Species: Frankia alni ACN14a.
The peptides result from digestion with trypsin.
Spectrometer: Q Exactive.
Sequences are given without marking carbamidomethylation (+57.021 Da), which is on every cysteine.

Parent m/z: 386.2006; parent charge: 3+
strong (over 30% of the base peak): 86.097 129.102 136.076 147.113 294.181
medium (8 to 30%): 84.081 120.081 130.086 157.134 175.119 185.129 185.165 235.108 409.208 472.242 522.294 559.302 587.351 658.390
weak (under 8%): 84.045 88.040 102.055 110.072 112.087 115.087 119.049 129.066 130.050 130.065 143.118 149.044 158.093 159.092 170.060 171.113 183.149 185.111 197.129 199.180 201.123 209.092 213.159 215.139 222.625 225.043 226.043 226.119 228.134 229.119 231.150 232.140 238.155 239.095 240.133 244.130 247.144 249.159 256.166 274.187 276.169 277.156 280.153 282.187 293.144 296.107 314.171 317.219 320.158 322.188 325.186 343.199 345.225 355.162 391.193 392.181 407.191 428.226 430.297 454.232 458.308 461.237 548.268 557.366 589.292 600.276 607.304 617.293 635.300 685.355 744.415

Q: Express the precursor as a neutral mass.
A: Neutral mass: 1155.580 Da; formula: (m/z − 1.00728) × 3.

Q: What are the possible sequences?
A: DKVEYIDFK
Reliability: almost certain

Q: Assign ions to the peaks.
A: 86.097 L/I immonium; 136.076 Y immonium; 294.181 y2; 147.113 y1; 129.102 y1-H2O; 409.208 y3; 84.081 K-NH3 immonium; 130.086 y1-NH3; 120.081 F immonium; 472.242 b4; 522.294 y4; 635.300 b5; 102.055 E immonium; 229.119 internal-VE; 244.130 b2; 226.119 b2-H2O; 325.186 b3-H2O; 392.181 y3-NH3; 343.199 b3; 201.123 internal-VE-CO; 84.045 E-H2O immonium; 454.232 b4-H2O; 276.169 y2-H2O; 617.293 b5-H2O; 685.355 y5; 88.040 a1; 391.193 y3-H2O; 277.156 y2-NH3